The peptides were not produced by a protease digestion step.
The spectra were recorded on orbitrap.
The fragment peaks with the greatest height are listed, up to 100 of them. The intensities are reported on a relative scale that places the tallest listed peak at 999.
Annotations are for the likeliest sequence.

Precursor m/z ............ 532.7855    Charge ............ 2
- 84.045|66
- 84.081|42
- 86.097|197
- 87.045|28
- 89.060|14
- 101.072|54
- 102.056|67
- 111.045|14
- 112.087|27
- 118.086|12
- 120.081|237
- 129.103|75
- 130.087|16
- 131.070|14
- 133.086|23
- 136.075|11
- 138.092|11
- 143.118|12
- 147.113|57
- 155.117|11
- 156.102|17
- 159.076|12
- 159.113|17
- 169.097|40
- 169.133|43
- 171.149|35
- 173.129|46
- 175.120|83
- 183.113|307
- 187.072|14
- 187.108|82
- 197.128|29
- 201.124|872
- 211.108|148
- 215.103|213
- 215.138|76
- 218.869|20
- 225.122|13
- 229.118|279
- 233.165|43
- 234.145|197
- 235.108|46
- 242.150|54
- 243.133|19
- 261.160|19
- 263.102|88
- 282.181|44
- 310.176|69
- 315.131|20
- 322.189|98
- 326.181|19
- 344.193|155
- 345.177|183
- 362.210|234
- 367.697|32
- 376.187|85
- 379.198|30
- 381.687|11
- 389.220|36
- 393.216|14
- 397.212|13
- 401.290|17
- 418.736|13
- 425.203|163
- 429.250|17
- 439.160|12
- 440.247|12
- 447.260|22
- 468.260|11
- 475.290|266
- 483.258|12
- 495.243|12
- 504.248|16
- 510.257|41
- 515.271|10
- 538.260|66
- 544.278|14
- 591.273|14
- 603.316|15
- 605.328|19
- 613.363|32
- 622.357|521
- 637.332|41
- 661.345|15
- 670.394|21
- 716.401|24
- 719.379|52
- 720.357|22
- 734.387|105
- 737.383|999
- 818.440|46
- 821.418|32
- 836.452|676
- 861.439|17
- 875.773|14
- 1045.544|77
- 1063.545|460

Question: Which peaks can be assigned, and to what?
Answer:
| m/z | ion |
|---|---|
| 84.045 | E-H2O immonium |
| 84.081 | K-NH3 immonium |
| 86.097 | L/I immonium |
| 101.072 | Q immonium |
| 102.056 | a1 |
| 120.081 | F immonium |
| 129.103 | y1-H2O |
| 130.087 | y1-NH3 |
| 147.113 | y1 |
| 187.108 | internal VD-CO |
| 201.124 | a2 |
| 211.108 | b2-H2O |
| 215.103 | internal VD |
| 229.118 | b2 |
| 233.165 | internal FI-CO |
| 234.145 | y2 |
| 235.108 | internal DF-CO |
| 242.150 | internal IQ |
| 261.160 | internal FI |
| 263.102 | internal DF |
| 310.176 | b3-H2O |
| 344.193 | y3-H2O |
| 345.177 | y3-NH3 |
| 376.187 | internal DFI |
| 389.220 | internal FIQ |
| 425.203 | b4-H2O |
| 468.260 | y8(2+) |
| 475.290 | y4 |
| 504.248 | internal DFIQ |
| 605.328 | y5-NH3 |
| 622.357 | y5 |
| 719.379 | y6-H2O |
| 720.357 | y6-NH3 |
| 737.383 | y6 |
| 818.440 | y7-H2O |
| 836.452 | y7 |

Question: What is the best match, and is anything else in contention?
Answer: EVVDFIQSK, probability 99%

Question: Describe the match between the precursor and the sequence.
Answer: Calculation gives m/z 532.7848, hence an error of +1.4 ppm.

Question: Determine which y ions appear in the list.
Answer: y1, y2, y4, y5, y6, y7 and y8.

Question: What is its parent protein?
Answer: Protein phosphatase 1G (PPM1G, O15355), residues 451 to 459.

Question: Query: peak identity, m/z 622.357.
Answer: The ion observed at m/z 622.357 is y5. It represents the last 5 residues (FIQSK), charge 1+.